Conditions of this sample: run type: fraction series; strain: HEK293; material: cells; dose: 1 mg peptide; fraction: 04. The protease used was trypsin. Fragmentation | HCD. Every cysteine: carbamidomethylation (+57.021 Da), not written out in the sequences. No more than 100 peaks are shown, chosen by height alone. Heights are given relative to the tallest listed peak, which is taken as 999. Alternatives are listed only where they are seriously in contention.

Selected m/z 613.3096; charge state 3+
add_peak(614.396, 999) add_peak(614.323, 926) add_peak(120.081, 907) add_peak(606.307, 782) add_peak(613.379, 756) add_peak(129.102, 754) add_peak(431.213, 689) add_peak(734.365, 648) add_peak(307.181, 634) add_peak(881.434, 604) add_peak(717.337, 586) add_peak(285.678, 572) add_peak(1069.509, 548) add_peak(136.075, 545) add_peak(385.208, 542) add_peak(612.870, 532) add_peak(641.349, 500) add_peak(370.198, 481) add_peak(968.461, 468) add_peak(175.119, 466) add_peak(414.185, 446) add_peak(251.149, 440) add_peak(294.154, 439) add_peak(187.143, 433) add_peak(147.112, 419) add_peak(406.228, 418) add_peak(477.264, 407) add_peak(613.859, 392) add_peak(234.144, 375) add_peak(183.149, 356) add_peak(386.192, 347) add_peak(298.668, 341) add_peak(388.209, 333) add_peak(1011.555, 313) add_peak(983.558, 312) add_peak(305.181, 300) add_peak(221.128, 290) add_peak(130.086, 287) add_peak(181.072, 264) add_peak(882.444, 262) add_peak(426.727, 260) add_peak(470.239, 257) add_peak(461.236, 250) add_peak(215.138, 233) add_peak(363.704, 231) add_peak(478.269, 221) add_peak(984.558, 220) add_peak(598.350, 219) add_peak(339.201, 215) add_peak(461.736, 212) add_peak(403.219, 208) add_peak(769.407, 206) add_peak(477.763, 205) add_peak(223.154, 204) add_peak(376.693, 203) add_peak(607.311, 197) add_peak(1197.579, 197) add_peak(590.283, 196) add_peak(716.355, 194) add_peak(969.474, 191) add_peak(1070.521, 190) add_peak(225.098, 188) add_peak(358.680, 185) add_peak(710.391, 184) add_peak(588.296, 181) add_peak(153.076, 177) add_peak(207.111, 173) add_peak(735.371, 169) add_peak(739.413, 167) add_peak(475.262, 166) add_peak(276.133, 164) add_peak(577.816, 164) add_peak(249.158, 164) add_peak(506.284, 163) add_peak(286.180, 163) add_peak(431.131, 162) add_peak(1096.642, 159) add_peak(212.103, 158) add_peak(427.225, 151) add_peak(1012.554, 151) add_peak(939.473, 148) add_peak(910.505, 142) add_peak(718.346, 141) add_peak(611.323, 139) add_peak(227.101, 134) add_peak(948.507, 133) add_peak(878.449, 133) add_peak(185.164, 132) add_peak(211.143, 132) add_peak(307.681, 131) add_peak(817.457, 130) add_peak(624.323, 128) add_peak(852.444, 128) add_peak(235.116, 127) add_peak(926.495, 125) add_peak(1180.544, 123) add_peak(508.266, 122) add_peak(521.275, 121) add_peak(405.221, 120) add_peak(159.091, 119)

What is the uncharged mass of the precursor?
That works out to 1836.907 Da: (m/z − 1.00728) × 3.

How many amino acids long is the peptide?
A total of 16 residues.

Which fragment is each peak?
120.081	Imm-F
606.307	y6+
129.102	y1-H2O+
431.213	b3+
734.365	y7+
881.434	y8+
717.337	y7-NH3+
1069.509	y10+
385.208	b6++
641.349	b5+
968.461	y9+
251.149	int LH
294.154	b2+
147.112	y1+
406.228	y4+
477.264	y5+
234.144	y2+
183.149	int PI-CO
305.181	y3+
130.086	y1-NH3+
181.072	b1+
882.444	y8+ M+1
426.727	b7-H2O++
470.239	b8-H2O++
478.269	y5+ M+1
339.201	int PIQ
403.219	a3+
769.407	b6+
223.154	int LH-CO
376.693	b6-NH3++
607.311	y6+ M+1
1197.579	y11+
590.283	y11-H2O++
716.355	y7-H2O+
1070.521	y10+ M+1
358.680	y7-H2O++
588.296	y6-H2O+
153.076	a1+
735.371	y7+ M+1
276.133	int FQ
427.225	b7-H2O++ M+1
939.473	b8-H2O+
718.346	y7-NH3+ M+1
211.143	int PI
852.444	b7-H2O+
235.116	int HP
1180.544	y11-NH3+

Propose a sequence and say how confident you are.
(carb)-HLHPIQTSFQEATASK (99%)

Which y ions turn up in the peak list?
y1, y2, y3, y4, y5, y6, y7, y8, y9, y10 and y11.

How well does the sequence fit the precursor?
Calculated m/z: 613.3112; error: -2.7 ppm.

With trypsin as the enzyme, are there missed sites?
None present.

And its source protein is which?
Nuclear pore membrane glycoprotein 210 (NUP210, Q8TEM1), residues 1561 to 1576.